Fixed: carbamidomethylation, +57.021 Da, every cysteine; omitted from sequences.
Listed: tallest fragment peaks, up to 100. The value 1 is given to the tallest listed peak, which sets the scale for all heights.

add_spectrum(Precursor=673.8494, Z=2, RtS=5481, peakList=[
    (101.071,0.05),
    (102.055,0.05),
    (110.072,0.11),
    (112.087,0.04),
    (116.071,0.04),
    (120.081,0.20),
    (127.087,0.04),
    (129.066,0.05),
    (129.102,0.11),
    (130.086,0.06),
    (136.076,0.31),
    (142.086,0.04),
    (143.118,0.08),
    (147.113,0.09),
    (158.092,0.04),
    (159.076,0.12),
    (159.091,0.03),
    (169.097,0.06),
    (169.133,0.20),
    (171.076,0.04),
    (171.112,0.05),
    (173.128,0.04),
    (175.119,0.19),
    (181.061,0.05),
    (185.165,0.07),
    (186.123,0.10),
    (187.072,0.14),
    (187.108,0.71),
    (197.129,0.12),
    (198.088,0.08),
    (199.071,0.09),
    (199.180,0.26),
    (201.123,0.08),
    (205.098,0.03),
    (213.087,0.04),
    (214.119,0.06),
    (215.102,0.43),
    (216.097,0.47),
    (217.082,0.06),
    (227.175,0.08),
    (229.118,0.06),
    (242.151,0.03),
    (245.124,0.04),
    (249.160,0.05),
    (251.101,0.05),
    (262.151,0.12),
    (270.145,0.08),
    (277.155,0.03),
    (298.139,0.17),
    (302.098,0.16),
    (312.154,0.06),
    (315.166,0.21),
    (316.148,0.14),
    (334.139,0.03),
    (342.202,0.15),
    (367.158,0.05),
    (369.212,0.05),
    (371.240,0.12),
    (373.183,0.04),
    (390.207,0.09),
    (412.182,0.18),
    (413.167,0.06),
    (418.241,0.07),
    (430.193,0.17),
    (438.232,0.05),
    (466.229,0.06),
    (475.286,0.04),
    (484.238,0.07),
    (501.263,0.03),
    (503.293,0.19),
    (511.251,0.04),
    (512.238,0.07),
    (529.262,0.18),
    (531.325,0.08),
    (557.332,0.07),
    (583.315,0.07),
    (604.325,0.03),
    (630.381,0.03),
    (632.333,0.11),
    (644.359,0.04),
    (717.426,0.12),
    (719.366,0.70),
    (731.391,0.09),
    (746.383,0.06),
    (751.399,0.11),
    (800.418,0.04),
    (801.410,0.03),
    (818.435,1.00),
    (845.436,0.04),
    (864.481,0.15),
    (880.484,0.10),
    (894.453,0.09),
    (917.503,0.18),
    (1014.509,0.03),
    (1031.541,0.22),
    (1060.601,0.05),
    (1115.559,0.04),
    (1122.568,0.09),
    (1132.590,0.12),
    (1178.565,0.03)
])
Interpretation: DVTNVVSELQSR - secure
Modifications: none
Elemental formula: C55H95N17O22
Theoretical neutral mass: 1345.6838 Da
Mass error: +0.4 ppm
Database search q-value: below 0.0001
Protein match: Obg-like ATPase 1 (LOC100500688, K7L8F3)
Residues: 278-289
Stretches of unproven order: D1-V2
Peaks accounted for: y1 (175.119) | y2 (262.151) | y3 (390.207) | y4 (503.293) | y5 (632.333) | y6 (719.366) | y7 (818.435) | y8 (917.503) | y9 (1031.541) | y10 (1132.590) | b2 (215.102) | b3 (316.148) | b4 (430.193) | b5 (529.262) | y1-NH3 (158.092) | y2-NH3 (245.124) | y3-NH3 (373.183) | y7-H2O (800.418) | y7-NH3 (801.410) | y9-NH3 (1014.509) | y10-NH3 (1115.559) | b3-H2O (298.139) | b4-H2O (412.182) | b4-NH3 (413.167) | b5-H2O (511.251) | b5-NH3 (512.238) | a2 (187.108) | a5 (501.263) | internal-VT-CO (173.128) | internal-NV-CO (186.123) | internal-TN-H2O (198.088) | internal-SE-H2O (199.071) | internal-VT (201.123) | internal-NV (214.119) | internal-TN (216.097) | internal-SE (217.082) | internal-LQ (242.151) | internal-VTN (315.166) | Imm-Q (101.071) | Imm-E (102.055) | Imm-R-NH3 (112.087)

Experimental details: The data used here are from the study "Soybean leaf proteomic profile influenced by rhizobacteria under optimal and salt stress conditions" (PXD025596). The material is from Glycine max. Sample conditions: material: leaf; setting: growth chamber, vermiculite; time: 28 days after planting. Digest: trypsin. The instrument was Q Exactive HF.